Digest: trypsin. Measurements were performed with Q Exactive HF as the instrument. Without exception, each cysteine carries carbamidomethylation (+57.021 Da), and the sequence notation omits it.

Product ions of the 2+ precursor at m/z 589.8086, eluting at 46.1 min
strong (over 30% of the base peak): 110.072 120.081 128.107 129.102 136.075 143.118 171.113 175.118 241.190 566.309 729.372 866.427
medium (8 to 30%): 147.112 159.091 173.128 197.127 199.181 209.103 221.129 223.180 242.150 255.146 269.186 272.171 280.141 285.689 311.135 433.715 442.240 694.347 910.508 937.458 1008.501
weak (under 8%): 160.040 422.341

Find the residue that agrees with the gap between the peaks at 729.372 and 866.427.
A difference of 137.055 is observed; it matches histidine (H), residue mass 137.059.

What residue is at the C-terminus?
Arginine, symbol R.

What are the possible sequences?
1) GLAAHYFFPR: 0.99

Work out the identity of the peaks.
110.07 -> H immonium, 120.08 -> F immonium, 136.08 -> Y immonium, 143.12 -> a2, 171.11 -> b2, 175.12 -> y1, 209.10 -> int(AH), 242.15 -> b3, 255.15 -> y2-17, 272.17 -> y2, 280.14 -> int(AAH), 433.72 -> y6^2+, 566.31 -> y4, 729.37 -> y5, 866.43 -> y6, 937.46 -> y7, 1008.50 -> y8

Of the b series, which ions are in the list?
b2 and b3.

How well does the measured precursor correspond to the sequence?
That is an error of -0.5 ppm, since the calculated m/z is 589.8089.

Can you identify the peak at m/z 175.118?
m/z 175.118, ion y1, the last residue (R), charge 1+.